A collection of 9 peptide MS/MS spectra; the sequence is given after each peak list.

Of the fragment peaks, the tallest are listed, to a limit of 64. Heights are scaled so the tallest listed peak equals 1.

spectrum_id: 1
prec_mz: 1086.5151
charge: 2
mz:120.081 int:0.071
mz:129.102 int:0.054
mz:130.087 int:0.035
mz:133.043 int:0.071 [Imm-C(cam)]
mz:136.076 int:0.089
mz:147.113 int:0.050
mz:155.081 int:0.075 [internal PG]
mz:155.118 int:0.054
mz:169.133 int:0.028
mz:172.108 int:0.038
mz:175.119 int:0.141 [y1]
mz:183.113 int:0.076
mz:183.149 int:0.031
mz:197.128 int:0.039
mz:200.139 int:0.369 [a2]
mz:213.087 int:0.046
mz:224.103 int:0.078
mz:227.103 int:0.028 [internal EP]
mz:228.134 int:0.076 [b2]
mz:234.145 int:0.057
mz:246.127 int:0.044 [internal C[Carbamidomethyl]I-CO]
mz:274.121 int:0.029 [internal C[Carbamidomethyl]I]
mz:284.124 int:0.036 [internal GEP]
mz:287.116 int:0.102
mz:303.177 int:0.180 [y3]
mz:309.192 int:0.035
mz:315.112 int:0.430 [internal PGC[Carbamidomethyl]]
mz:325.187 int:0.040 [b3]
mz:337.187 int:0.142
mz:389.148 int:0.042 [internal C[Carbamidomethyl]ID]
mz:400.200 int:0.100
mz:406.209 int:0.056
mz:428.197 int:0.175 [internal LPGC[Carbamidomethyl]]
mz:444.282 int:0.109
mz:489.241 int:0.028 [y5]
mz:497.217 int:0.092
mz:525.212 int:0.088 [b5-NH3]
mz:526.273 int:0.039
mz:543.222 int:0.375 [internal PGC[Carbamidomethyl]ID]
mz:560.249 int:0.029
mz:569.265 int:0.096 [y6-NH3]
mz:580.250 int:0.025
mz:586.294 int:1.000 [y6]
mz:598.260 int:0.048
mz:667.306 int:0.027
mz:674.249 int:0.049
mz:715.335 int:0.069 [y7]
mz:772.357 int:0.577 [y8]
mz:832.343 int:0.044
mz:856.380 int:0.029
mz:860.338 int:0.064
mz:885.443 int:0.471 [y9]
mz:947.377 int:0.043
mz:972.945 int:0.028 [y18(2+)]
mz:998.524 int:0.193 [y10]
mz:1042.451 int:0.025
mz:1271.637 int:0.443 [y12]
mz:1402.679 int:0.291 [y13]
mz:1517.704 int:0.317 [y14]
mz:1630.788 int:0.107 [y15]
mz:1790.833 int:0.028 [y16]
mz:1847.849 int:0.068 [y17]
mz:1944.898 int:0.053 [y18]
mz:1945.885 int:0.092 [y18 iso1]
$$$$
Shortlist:
* NLPGC[Carbamidomethyl]IDMWSILGEPGEGAR, secure
Calculated monoisotopic mass: 2171.0140 Da
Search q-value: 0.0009
Termini: one end was not made by the enzyme

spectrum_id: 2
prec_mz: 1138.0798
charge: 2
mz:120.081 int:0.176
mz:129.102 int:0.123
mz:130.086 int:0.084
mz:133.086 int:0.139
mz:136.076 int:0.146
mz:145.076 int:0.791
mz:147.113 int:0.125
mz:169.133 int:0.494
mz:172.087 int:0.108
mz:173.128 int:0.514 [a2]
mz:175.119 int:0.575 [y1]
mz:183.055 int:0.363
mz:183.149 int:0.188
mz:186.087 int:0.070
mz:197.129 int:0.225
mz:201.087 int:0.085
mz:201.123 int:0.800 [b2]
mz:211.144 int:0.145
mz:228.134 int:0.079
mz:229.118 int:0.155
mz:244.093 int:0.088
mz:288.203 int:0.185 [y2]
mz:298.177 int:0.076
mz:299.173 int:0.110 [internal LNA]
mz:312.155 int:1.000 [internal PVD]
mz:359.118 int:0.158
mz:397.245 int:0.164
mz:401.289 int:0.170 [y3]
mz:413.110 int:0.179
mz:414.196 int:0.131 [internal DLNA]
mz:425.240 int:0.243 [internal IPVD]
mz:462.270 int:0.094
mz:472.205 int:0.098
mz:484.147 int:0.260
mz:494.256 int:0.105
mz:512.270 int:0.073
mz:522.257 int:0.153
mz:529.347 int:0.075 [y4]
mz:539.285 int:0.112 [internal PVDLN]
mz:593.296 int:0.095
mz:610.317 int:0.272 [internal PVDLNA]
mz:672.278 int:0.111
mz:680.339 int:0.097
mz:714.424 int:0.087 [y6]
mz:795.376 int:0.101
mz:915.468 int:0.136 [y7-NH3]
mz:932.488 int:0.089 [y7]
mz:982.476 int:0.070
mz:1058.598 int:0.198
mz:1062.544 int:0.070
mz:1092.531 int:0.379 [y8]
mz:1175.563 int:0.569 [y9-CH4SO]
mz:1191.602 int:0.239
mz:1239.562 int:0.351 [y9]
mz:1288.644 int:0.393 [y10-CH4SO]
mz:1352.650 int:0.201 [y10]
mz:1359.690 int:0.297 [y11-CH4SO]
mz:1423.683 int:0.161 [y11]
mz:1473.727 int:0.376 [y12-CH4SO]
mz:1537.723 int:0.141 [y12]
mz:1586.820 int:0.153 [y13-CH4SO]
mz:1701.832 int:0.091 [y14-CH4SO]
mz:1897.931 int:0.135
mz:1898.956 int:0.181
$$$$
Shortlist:
* SIIPVDLNAIM[Oxidation]C[Carbamidomethyl]W[Dioxidation]NAQLLR, probable
Calculated monoisotopic mass: 2274.1501 Da
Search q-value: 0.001

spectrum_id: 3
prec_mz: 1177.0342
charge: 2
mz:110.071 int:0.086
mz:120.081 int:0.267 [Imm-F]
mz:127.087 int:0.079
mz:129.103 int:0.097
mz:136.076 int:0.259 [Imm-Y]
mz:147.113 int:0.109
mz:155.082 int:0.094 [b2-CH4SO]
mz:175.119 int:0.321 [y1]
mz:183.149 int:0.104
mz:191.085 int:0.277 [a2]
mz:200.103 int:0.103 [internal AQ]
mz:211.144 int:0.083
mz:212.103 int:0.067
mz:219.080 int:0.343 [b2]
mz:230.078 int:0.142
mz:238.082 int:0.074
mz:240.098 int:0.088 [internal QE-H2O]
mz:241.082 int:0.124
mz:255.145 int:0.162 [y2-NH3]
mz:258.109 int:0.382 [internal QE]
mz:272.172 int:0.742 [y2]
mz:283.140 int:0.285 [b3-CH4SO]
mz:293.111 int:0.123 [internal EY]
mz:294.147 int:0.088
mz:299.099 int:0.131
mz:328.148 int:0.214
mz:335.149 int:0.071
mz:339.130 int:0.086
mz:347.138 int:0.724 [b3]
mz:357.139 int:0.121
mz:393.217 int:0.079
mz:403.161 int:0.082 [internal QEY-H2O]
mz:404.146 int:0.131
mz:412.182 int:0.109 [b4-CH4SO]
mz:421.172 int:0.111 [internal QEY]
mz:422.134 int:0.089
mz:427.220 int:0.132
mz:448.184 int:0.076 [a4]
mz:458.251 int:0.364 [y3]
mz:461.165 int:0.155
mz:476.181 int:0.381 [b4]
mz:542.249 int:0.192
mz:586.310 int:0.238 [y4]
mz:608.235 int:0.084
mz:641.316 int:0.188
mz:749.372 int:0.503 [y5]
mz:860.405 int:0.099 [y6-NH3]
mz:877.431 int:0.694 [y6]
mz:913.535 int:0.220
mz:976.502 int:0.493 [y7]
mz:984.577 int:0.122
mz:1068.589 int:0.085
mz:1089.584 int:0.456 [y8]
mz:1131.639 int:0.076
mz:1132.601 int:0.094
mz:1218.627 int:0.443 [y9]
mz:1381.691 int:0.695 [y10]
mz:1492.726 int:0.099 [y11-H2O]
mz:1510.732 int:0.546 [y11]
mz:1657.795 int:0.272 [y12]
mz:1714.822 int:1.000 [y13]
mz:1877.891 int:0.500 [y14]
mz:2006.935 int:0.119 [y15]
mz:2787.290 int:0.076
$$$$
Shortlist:
* M[Oxidation]AQEYGFEYELVQYQWPR, secure
Calculated monoisotopic mass: 2352.0521 Da
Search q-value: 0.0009
Termini: one end was not made by the enzyme

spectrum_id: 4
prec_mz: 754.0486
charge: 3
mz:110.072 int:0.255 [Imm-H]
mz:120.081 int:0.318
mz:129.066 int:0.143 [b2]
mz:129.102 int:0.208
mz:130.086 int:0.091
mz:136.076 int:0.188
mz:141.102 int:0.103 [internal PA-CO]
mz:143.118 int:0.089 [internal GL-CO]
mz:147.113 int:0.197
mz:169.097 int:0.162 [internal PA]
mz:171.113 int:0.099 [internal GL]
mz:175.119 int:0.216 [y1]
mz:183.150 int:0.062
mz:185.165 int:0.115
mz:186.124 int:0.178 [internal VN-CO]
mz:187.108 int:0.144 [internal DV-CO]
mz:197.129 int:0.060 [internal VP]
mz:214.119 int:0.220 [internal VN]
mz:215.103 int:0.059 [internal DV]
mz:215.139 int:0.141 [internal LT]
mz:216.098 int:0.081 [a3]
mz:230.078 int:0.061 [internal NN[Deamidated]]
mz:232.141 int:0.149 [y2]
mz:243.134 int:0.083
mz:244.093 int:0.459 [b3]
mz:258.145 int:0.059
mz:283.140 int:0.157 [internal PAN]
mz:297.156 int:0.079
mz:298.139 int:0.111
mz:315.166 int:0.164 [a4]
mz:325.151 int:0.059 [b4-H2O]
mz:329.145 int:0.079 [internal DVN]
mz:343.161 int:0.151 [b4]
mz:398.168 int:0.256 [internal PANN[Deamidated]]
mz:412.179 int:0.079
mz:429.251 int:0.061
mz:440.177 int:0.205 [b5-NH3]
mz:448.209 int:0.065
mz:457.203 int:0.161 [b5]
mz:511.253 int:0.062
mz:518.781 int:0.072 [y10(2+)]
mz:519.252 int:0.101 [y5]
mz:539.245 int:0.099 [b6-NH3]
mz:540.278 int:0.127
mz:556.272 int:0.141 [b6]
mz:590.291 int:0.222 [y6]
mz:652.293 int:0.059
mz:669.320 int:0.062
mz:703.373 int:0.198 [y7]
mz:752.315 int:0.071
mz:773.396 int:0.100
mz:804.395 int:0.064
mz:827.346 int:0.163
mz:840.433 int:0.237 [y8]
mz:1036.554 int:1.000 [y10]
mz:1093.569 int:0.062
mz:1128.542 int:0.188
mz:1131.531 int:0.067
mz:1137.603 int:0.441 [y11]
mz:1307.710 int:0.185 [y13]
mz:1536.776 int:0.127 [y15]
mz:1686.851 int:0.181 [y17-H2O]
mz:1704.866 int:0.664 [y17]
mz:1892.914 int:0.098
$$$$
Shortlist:
* GADVNVPANN[Deamidated]GLTPVHLAASEGR, probable
* GADVNVPAN[Deamidated]NGLTPVHLAASEGR, outside chance
Calculated monoisotopic mass: 2259.1244 Da
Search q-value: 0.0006

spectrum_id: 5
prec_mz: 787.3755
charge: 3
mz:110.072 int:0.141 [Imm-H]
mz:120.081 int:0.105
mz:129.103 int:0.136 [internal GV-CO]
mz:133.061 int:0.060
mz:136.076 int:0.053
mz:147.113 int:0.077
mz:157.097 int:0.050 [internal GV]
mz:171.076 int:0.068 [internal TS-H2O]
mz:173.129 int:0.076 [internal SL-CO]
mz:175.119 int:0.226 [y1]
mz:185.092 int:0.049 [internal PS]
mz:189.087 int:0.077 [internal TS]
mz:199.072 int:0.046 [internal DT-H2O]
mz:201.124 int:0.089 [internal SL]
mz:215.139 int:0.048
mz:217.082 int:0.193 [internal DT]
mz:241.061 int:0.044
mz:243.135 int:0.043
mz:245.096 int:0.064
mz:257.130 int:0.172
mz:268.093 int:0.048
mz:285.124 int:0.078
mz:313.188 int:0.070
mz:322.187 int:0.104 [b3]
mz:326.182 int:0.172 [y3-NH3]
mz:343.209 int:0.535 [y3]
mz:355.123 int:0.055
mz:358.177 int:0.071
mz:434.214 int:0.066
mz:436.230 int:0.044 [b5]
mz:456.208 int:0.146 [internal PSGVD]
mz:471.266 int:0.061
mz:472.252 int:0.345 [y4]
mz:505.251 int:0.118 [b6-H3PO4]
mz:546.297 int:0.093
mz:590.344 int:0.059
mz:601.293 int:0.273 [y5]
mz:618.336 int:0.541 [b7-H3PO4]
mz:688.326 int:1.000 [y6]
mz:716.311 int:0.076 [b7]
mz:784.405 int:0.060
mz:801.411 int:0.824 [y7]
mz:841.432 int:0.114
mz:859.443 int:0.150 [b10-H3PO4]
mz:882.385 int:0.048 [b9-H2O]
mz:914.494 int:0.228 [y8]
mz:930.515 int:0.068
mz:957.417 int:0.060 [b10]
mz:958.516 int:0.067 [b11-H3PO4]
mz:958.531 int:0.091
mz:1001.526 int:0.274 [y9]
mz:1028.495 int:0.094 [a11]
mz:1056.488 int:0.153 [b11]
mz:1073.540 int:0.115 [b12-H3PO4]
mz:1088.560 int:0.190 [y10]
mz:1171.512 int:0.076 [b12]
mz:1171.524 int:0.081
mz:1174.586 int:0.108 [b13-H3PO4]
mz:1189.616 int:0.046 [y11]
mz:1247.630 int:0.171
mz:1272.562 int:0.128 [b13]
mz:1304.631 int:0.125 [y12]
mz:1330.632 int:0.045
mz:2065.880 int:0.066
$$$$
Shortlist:
* AIHGGS[Phospho]LPSGVDTSSLLSEEPAR, secure
Calculated monoisotopic mass: 2359.1057 Da
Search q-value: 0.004

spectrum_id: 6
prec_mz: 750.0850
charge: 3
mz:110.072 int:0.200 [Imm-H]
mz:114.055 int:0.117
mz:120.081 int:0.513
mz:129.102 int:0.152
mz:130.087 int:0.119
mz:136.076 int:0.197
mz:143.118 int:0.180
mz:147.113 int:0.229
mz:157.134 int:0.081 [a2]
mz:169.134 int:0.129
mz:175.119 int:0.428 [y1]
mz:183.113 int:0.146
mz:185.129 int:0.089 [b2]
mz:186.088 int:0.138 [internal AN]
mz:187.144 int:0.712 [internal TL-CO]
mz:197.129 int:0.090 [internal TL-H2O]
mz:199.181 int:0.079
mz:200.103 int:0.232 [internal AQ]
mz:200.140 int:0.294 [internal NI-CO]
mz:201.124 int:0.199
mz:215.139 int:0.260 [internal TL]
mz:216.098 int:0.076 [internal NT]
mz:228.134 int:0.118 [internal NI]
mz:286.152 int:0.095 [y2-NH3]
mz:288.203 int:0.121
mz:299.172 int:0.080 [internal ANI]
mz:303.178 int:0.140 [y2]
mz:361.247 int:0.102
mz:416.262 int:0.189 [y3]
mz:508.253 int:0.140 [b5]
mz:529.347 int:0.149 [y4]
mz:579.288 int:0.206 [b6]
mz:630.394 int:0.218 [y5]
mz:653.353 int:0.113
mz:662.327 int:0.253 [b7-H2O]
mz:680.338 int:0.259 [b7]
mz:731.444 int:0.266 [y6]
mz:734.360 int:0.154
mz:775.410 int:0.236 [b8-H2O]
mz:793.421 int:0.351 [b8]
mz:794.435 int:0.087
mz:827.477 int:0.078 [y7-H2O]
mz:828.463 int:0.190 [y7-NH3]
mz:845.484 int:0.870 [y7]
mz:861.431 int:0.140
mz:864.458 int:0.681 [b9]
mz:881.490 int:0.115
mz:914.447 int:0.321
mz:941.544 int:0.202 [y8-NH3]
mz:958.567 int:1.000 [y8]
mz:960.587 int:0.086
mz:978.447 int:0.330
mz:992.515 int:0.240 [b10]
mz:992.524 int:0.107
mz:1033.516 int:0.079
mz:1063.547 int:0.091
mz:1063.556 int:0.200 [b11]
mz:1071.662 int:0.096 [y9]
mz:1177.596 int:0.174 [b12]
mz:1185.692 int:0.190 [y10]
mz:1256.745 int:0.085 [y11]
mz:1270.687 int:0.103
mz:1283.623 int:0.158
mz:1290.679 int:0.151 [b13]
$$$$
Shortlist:
* LADHAATLAQANILNTTLLQR, secure
Calculated monoisotopic mass: 2247.2335 Da
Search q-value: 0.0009
Termini: one end was not made by the enzyme

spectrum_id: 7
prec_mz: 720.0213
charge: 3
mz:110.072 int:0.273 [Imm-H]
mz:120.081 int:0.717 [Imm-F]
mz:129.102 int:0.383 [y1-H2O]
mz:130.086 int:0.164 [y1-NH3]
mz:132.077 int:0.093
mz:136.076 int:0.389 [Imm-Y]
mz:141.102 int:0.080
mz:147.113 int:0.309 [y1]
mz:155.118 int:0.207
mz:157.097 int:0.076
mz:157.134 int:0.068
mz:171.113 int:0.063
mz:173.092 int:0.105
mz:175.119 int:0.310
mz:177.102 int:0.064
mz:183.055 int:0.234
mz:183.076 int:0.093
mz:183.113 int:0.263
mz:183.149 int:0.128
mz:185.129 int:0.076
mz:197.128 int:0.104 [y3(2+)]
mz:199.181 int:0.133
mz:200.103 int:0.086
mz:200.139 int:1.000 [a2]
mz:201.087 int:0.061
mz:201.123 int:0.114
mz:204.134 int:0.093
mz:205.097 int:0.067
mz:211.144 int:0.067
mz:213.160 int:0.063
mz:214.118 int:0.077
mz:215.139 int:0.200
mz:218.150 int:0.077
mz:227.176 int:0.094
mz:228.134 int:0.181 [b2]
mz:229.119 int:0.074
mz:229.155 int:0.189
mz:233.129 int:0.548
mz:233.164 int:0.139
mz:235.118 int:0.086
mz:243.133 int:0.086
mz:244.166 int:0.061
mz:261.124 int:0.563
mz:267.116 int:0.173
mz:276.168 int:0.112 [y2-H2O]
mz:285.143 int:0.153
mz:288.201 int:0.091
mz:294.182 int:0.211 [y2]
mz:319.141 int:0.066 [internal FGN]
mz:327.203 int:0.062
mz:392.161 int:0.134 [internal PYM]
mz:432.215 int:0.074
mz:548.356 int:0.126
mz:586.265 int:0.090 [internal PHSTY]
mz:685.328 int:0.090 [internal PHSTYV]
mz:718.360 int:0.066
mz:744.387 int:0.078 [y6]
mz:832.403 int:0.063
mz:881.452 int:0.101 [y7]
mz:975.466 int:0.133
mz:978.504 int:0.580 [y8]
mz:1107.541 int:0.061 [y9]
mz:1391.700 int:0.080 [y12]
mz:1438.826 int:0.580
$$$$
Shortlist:
* NLPYMFGNLEPHSTYVFK picked at isotope +1, secure
Calculated monoisotopic mass: 2156.0401 Da
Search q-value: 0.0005

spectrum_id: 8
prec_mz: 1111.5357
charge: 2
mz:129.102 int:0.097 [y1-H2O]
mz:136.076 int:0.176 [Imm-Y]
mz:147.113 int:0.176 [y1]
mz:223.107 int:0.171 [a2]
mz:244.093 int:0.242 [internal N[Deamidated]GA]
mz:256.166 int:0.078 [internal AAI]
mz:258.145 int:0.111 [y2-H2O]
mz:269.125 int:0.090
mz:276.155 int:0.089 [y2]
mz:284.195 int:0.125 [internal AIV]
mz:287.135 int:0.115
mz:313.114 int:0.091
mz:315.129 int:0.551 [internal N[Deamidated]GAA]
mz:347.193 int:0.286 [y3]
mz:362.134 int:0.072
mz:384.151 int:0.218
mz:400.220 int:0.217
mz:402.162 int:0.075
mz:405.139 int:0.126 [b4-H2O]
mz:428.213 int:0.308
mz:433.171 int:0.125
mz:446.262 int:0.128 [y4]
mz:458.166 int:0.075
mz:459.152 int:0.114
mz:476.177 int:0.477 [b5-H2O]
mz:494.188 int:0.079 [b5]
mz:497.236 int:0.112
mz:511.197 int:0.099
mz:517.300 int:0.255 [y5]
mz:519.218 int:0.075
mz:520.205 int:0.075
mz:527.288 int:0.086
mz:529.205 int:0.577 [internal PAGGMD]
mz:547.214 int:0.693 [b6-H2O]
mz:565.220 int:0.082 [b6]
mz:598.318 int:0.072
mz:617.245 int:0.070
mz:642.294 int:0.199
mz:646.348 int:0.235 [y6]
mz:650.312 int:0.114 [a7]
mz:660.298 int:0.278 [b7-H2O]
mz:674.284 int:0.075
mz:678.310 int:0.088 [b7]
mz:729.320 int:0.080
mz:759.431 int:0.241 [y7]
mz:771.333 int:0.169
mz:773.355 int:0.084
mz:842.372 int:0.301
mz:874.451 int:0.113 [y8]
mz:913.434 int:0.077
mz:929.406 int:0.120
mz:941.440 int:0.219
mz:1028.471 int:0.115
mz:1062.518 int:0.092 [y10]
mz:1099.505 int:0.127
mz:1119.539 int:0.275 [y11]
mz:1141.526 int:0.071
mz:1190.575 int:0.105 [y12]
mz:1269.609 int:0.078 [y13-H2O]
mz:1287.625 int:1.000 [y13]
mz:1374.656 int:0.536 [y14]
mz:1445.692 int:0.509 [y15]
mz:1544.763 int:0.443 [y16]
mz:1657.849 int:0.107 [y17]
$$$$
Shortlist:
* SYN[Deamidated]GAAIVASPAGGMDIEAVAEK, probable
Calculated monoisotopic mass: 2221.0573 Da
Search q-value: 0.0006

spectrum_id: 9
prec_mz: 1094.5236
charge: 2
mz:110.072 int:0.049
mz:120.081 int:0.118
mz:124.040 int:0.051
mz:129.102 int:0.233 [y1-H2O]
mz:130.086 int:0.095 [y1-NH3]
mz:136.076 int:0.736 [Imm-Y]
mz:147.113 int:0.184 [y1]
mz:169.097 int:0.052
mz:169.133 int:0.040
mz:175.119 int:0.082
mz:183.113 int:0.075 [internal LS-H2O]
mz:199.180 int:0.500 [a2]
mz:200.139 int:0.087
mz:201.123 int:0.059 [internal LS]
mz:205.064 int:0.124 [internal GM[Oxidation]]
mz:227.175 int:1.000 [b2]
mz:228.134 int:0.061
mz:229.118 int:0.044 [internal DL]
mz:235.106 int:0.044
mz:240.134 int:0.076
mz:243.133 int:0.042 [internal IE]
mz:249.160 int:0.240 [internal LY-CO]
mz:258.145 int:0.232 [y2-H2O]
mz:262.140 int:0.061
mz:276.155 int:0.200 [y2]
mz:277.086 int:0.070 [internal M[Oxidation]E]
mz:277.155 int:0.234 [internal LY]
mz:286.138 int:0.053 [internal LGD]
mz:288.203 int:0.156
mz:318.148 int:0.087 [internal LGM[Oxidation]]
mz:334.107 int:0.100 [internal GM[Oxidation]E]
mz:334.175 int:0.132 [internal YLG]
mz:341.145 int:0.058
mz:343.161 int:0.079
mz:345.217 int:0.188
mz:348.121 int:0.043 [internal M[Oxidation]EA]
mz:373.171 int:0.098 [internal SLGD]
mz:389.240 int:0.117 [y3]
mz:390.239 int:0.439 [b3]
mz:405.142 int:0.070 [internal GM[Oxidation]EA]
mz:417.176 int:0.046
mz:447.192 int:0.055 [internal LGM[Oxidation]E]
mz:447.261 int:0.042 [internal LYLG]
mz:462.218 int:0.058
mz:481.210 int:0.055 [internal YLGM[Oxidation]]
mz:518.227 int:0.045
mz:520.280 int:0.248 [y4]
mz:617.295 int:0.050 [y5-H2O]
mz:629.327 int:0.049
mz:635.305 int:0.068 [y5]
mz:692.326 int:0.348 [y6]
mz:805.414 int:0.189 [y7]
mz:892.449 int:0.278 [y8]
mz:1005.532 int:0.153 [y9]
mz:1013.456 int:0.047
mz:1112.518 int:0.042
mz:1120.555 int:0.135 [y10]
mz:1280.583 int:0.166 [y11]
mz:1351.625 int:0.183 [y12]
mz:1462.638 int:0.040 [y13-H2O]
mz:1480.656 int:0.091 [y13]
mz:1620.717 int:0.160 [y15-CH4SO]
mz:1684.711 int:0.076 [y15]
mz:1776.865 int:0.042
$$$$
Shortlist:
* ILYLGM[Oxidation]EAC[Carbamidomethyl]DLSLGDMIEK picked at isotope +1, secure
Calculated monoisotopic mass: 2186.0309 Da
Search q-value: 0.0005

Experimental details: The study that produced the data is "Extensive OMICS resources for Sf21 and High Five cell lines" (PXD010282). The study's record names Spodoptera frugiperda and Trichoplusia ni. Proteolysis was carried out with trypsin. Multiply charged fragments may be listed at their singly charged m/z, since the data were charge-deconvoluted.